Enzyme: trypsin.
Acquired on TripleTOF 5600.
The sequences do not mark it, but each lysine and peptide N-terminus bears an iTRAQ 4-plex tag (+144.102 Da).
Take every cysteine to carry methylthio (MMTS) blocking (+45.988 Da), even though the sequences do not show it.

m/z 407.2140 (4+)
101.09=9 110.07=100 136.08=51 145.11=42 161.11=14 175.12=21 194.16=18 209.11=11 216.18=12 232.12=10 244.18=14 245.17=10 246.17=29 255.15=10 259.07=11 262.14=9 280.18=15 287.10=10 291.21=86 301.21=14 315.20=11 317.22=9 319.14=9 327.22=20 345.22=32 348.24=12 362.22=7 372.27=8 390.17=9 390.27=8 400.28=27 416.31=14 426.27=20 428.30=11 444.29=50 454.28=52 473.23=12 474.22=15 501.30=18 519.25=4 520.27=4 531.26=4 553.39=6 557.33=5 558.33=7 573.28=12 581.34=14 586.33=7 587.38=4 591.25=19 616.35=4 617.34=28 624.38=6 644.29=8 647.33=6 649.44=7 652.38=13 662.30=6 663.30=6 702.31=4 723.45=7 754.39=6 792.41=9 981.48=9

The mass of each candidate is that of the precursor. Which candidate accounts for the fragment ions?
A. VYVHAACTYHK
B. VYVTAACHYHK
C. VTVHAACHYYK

VTVHAACHYYK, labeled C. How many b and y ions does each candidate match? 1 for A, 1 for B and 8 for C.

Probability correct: 90%
Peak identities: 110.07 immonium H; 136.08 immonium Y; 216.18 a1; 291.21 y1; 327.22 b2-H2O; 345.22 b2; 362.22 b6(2+); 416.31 a3; 444.29 b3; 454.28 y2; 581.34 b4; 617.34 y3; 652.38 b5; 754.39 y4